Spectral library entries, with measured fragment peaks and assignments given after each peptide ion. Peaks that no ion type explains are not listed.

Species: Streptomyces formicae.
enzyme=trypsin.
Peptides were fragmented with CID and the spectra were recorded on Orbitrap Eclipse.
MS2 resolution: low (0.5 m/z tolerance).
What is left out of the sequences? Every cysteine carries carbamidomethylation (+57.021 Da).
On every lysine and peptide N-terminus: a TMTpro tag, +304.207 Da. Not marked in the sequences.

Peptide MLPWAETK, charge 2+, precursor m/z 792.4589
408.21:7 = a1
436.22:32 = b1
451.28:16 = y1
549.36:55 = b2
550.38:7 = b2 iso1
552.37:13 = y2
681.38:9 = y3
752.43:17 = y4
783.48:10 = p-H2O^2+
832.50:9 = b4
903.48:8 = b5
1032.48:13 = b6
1035.55:100 = y6
1036.51:13 = y6 iso1
1133.53:10 = b7
1148.61:24 = y7
Reliability: high, 99%

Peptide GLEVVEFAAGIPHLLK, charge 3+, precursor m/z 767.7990
451.37:36 = y1
456.32:54 = y5^2+
466.26:18 = b6^2+
564.44:43 = y2
565.40:14 = y2 iso1
575.34:42 = b8^2+
610.88:17 = b9^2+
639.39:18 = b10^2+
677.50:27 = y3
678.45:13 = y3 iso1
703.44:20 = b4
750.37:28 = y11^2+
869.98:17 = b14^2+
911.65:100 = y5
912.61:69 = y5 iso1
931.59:24 = b6
932.49:12 = b6 iso1
1277.68:15 = b10
1390.80:27 = b11
Reliability: high, 99%

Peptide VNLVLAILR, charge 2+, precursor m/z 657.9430
271.18:11 = y2-NH3
376.30:17 = a1
404.33:58 = b1
472.34:9 = y4
518.33:20 = b2
585.48:17 = y5
631.41:33 = b3
648.98:28 = p-H2O^2+
684.50:17 = y6
730.54:46 = b4
797.60:16 = y7
843.57:31 = b5
911.62:100 = y8
912.68:17 = y8 iso1
914.61:56 = b6
1010.70:13 = b7-NH3
1027.69:55 = b7
1028.69:8 = b7 iso1
1140.74:38 = b8
1141.78:10 = b8 iso1
Reliability: high, 99%

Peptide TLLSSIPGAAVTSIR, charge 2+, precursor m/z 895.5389
406.22:12 = b1
519.42:20 = b2
575.41:4 = y5
604.50:4 = a3
632.53:30 = b3
719.49:16 = b4
788.54:18 = b5-H2O
806.54:19 = b5
871.55:100 = y9
872.54:11 = y9 iso1
886.56:15 = p-H2O^2+
901.60:29 = b6-H2O
919.60:30 = b6
984.61:12 = y10
1071.64:15 = y11
1144.68:4 = b9
1158.68:56 = y12
1159.63:6 = y12 iso1
1215.79:4 = b10
1271.78:34 = y13
1272.86:4 = y13 iso1
1314.85:4 = b11
1384.84:26 = y14
1385.85:5 = y14 iso1
1485.80:6 = b13-NH3
Reliability: high, 99%

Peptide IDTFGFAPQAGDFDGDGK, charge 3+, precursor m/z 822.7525
451.33:14 = y1
508.30:16 = y2
676.82:20 = b10^2+
680.45:16 = y4
705.83:91 = y11^2+ or b11^2+
741.40:23 = y12^2+
795.40:17 = y5
838.34:10 = b5
942.32:7 = y6
985.48:22 = b6
1008.43:7 = b17^2+
1056.56:100 = b7
1114.53:16 = y8
1410.68:10 = y11
Reliability: high, 99%